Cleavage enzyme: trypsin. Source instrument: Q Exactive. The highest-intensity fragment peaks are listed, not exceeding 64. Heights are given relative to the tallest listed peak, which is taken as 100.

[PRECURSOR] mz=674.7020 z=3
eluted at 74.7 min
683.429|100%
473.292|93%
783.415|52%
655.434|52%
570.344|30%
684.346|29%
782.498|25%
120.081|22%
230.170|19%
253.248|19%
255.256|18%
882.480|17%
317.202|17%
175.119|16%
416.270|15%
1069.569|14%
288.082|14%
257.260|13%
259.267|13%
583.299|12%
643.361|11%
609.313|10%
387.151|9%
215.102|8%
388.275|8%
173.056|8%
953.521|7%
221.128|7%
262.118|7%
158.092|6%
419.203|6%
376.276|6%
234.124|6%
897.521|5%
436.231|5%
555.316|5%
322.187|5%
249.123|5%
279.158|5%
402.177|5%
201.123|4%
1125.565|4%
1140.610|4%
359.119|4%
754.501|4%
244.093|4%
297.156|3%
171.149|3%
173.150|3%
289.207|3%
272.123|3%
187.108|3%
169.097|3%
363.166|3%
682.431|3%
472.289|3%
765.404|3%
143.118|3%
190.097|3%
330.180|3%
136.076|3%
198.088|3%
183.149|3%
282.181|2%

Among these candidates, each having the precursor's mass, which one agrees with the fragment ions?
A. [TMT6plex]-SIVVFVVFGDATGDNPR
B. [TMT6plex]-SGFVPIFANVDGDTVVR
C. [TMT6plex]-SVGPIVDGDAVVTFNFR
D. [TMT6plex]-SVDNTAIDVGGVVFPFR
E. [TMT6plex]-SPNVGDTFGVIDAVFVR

Chosen: C ([TMT6plex]-SVGPIVDGDAVVTFNFR).

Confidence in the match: near certain, 99%
Peak assignments: {"175.12": "y1", "322.19": "y2", "436.23": "y3", "583.30": "y4", "684.35": "y5", "783.42": "y6", "882.48": "y7", "953.52": "y8", "1125.57": "y10", "317.20": "b1", "416.27": "b2", "473.29": "b3", "570.34": "b4", "683.43": "b5", "782.50": "b6", "897.52": "b7", "1069.57": "b9", "1140.61": "b10", "158.09": "y1-NH3", "419.20": "y3-NH3", "765.40": "y6-H2O", "289.21": "a1", "388.28": "a2", "655.43": "a5", "754.50": "a6", "173.06": "internal DG", "187.11": "internal VD-CO", "201.12": "internal VT", "215.10": "internal VD", "221.13": "internal TF-CO", "234.12": "internal FN-CO", "244.09": "internal GDA", "249.12": "internal TF", "262.12": "internal FN", "272.12": "internal VDG", "288.08": "internal DGD", "359.12": "internal DGDA", "363.17": "internal TFN", "387.15": "internal VDGD", "120.08": "F immonium", "230.17": "tag ion"}